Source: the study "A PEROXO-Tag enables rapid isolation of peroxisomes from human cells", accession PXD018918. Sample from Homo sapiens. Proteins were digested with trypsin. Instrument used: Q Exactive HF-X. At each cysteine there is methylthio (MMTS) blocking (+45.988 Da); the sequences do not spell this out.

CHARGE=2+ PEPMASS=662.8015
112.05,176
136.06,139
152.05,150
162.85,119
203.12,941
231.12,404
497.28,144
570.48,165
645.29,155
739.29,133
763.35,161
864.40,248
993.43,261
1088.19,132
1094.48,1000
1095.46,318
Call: MVTETEETQEK - highly likely
Theoretical neutral mass: 1323.5864 Da; Share of listed intensity explained: 65%; Bond coverage: 4 of 10; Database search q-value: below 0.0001; From protein: Splicing regulator SDE2 (SDE2, Q6IQ49); Protein's organism: Homo sapiens; Measured neutral mass: 1323.588 Da; Order not shown by the fragments: M1-V2, E6-K11
Fragment assignments: 203.12 (a2), 231.12 (b2), 763.35 (y6), 864.40 (y7), 993.43 (y8), 1094.48 (y9)